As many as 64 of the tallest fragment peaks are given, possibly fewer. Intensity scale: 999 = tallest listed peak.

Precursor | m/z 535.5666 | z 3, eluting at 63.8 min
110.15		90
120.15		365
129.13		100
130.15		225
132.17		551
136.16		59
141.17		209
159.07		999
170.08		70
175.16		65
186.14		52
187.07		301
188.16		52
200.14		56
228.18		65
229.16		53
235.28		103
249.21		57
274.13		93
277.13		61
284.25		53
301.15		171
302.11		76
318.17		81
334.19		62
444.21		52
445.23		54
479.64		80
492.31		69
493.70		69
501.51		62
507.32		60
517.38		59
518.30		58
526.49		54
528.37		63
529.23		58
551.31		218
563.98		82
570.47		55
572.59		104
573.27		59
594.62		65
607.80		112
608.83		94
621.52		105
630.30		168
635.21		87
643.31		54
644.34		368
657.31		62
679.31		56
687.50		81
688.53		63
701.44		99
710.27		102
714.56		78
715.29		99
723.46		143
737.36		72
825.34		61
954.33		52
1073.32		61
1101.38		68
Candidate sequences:
1. ADFEDHKDDVDWL 99%
Modifications: none
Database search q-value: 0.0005
Residues whose order the peaks leave open: A1-D2, E4-H6, K7-D8, V10-D11
Fragment annotation: {"159.07": "imm(W)", "132.17": "y1", "644.34": "b11^2+", "120.15": "imm(F)", "187.07": "b2", "710.27": "y11^2+", "715.29": "b6", "110.15": "imm(H)", "635.21": "b11-H2O^2+", "318.17": "y2", "479.64": "b8^2+", "737.36": "b12^2+", "334.19": "b3", "825.34": "b7-H2O", "1073.32": "b9", "445.23": "b4-H2O"}

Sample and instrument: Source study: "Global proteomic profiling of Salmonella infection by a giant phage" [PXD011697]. Derived from Salmonella phage SPN3US. Sample conditions: material: cells; medium: M9CA medium with glucose. Digestion enzyme: trypsin. Instrument | Orbitrap Fusion Lumos. Fragments were measured at unit resolution, so match them within 0.5 m/z.